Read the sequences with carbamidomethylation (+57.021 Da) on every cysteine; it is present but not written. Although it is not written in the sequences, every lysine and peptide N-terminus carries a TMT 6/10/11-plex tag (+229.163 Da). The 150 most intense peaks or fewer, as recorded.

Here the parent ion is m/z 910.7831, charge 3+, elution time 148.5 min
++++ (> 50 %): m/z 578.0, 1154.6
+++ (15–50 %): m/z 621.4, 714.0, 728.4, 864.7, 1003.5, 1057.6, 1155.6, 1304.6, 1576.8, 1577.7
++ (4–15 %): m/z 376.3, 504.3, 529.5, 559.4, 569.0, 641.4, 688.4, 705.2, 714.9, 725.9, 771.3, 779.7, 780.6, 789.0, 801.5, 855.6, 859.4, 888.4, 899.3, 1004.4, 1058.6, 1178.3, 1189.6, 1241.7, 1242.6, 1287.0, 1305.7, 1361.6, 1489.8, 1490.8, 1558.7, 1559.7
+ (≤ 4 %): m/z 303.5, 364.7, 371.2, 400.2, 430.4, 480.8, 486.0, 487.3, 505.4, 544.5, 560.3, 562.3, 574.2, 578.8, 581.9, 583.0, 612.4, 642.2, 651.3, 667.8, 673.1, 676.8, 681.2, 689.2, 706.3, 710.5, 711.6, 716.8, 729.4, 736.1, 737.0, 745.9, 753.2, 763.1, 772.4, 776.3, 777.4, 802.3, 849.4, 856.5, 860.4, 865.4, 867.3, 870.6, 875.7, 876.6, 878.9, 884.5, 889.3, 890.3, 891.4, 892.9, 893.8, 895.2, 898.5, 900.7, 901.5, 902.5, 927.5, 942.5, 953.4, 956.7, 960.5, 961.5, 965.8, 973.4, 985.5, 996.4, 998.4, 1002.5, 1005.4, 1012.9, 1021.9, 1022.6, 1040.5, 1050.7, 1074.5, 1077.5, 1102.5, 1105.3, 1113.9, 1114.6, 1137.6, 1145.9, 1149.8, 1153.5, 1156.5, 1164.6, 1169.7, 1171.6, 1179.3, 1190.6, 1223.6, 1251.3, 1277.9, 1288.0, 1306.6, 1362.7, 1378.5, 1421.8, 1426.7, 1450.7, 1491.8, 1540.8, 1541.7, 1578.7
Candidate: SIEELSDWDGQSPPTMSHQK
Estimated confidence: near certain, 99%
Formula: C112[13C]8H186N28[15N]2O40S | Calculated monoisotopic mass: 2729.3372 Da | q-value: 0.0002 | Order not fixed by the main ion series: S1-E3
Fragment assignments: 578.0 y8++, 1154.6 y8, 1003.5 b7, 714.0 y11++, 1304.6 b9, 1155.6 y8 13C, 1576.8 b12, 621.4 y9++, 1057.6 y7, 864.7 y13++, 728.4 y4, 1577.7 b12 13C, 1305.7 b9 13C, 789.0 b12++, 801.5 b5, 1241.7 y9, 1489.8 b11, 504.3 y2, 1189.6 b8, 888.4 b6, 641.4 y3, 1558.7 b12-H2O, 1004.4 b7 13C, 688.4 b4, 376.3 y1, 859.4 y5, 771.3 y12++, 1490.8 b11 13C, 1361.6 b10, 1242.6 y9 13C, 1058.6 y7 13C, 559.4 b3, 960.5 y6, 1190.6 b8 13C, 689.2 b4 13C, 364.7 y4++, 1362.7 b10 13C, 1021.9 y16++, 802.3 b5 13C, 889.3 b6 13C, 985.5 b7-H2O, 480.8 y6++, 710.5 y4-H2O, 961.5 y6 13C, 729.4 y4 13C, 1137.6 y8-NH3, 642.2 y3 13C, 505.4 y2 13C, 711.6 y4-H2O 13C, 860.4 y5 13C, 560.3 b3 13C

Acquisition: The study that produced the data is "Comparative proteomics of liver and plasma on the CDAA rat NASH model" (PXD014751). The origin of the sample is Rattus norvegicus. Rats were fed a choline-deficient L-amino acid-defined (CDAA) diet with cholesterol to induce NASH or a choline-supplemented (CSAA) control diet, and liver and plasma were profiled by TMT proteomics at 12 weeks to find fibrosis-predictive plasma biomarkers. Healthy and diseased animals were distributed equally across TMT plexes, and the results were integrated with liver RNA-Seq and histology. Sample conditions: strain: Han Wistar (RjHan:WI); time: 12 weeks on diet; diet: CDAA and CSAA animals mixed in one TMT plex. Enzymatic digestion was performed using trypsin. Fragment spectra were generated by CID and measured on Orbitrap Fusion Lumos. Fragment tolerance: 0.5 m/z.